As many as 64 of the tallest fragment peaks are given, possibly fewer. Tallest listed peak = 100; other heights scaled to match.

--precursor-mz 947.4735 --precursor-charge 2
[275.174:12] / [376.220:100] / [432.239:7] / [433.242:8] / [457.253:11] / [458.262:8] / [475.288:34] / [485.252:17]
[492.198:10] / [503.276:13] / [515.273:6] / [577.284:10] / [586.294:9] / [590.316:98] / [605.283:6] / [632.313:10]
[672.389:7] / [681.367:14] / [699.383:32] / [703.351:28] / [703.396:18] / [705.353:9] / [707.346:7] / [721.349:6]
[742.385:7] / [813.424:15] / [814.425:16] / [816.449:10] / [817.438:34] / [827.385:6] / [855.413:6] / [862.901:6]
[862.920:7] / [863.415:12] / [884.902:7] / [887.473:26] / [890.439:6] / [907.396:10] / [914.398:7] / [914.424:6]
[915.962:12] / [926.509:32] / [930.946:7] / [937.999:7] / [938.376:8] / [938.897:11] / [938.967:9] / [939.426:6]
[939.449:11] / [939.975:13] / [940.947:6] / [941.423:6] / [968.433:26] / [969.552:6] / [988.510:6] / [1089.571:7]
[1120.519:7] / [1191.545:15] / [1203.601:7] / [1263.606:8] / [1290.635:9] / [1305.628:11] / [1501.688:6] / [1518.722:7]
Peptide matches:
  AIYHTLNLC(+47.98)NIDVTQK | 0.90
Formula: C81H132N22O28S
Monoisotopic mass: 1892.9302 Da
Matched intensity: 58%
Bonds covered: 12 of 15
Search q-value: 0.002
Protein match: V-type proton ATPase 116 kDa subunit a 1 (ATP6V0A1, Q93050)
Position in protein: 302-317
Precursor neutral mass: 1892.932 Da
Labelled peaks:
275.174: y2
376.220: y3
457.253: a4
458.262: y4-NH3
475.288: y4
485.252: b4
586.294: b5
590.316: y5
681.367: b6-H2O
699.383: b6
703.396: y6
705.353: y12^2
813.424: b7
817.438: y7
855.413: y14^2
926.509: b8
938.967: precursor-NH3^2
968.433: y8
1191.545: b10
1290.635: y11-H2O
1501.688: b13-NH3
1518.722: b13

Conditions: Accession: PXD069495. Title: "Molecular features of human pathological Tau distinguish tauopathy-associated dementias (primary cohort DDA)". The specimen is from Homo sapiens. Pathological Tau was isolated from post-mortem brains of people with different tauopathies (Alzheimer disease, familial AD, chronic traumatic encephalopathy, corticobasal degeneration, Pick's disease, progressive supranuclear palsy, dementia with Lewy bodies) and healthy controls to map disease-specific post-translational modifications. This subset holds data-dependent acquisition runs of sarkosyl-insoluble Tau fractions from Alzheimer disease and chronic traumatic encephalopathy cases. The sample: material: cerebral cortex; clinical group: chronic traumatic encephalopathy; extract: sarkosyl-insoluble fraction. Proteins were proteolysed with trypsin. The instrument used was timsTOF Pro.